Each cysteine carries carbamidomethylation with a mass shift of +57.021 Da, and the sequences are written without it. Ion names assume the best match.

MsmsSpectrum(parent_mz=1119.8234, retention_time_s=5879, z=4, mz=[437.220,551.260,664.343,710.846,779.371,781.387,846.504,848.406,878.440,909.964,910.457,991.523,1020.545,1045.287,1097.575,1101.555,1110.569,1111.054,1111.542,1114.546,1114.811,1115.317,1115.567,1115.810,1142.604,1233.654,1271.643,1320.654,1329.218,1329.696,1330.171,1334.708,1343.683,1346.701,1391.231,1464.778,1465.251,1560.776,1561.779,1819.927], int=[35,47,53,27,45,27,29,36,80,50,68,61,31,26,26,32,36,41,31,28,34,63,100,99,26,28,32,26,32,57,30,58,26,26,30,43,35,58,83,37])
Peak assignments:
- b4, 437.22
- b5, 551.26
- b6, 664.34
- b13++, 710.85
- b7, 779.37
- b15++, 848.41
- b8, 878.44
- y16++, 910.46
- b9, 991.52
- precursor-H2O++++, 1115.32
- precursor-NH3++++, 1115.57
- precursor-NH3++++ 13C, 1115.81
- y20++, 1142.60
- y22-NH3++, 1233.65
- y34+++, 1271.64
- y12-NH3, 1329.70
- y24++, 1334.71
- y12, 1346.70
- y25++, 1391.23
- y26++, 1464.78
First choice: LGEHNIDVLEGNEQFINAAKIITHPNFN[Deamidated]GNTLDNDIMLIK, 60%; alternatively LGEHNIDVLEGNEQFINAAKIITHPN[Deamidated]FNGNTLDNDIMLIK, 20%
The fragments leave the site open.
Taxon: Sus scrofa; Precursor neutral mass: 4475.264 Da

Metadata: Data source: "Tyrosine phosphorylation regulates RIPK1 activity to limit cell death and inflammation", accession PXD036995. Sampled organism(s): Homo sapiens. Proteolysis: trypsin. Data were collected with HCD fragmentation on Orbitrap Fusion.